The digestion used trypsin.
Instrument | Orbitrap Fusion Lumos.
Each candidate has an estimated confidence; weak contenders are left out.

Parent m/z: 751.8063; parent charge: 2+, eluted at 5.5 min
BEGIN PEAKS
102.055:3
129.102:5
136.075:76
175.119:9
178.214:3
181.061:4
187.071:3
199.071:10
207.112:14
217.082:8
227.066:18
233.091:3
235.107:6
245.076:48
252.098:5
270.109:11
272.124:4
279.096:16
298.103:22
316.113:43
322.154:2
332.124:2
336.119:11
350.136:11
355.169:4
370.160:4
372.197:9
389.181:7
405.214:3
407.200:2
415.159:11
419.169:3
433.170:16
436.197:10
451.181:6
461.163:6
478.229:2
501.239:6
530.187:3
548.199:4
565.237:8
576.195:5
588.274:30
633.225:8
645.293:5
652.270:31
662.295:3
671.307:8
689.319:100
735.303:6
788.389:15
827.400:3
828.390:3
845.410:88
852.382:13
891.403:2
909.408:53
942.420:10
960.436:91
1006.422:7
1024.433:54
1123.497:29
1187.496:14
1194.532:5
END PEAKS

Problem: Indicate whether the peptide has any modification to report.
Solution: Yes. To be listed: oxidation on M12.

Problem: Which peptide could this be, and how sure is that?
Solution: EDAYDGVTSENM[+15.9949]R
Certainty: 99%

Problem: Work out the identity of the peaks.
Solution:
689.319  y6-CH4SO
960.436  y9-CH4SO
845.410  y8-CH4SO
136.075  immonium Y
1024.433  y9
909.408  y8
245.076  b2
316.113  b3
652.270  y5
588.274  y5-CH4SO
1123.497  y10-CH4SO
298.103  b3-H2O
227.066  b2-H2O
279.096  internal YD
788.389  y7-CH4SO
207.112  internal AY-CO
1187.496  y10
852.382  y7
350.136  internal DAY
336.119  internal YDG
436.197  y3
372.197  y3-CH4SO
175.119  y1
217.082  a2
565.237  y4
1006.422  y9-H2O
735.303  y6-H2O
501.239  y4-CH4SO
461.163  b4-H2O
235.107  internal AY
1194.532  y11-CH4SO
576.195  b5-H2O
272.124  internal DGV
187.071  internal DA
419.169  y3-NH3
102.055  a1
891.403  y8-H2O
322.154  y2

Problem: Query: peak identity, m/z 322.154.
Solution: m/z 322.154 is assigned as y2, that is, the last 2 residues (MR), charge 1+.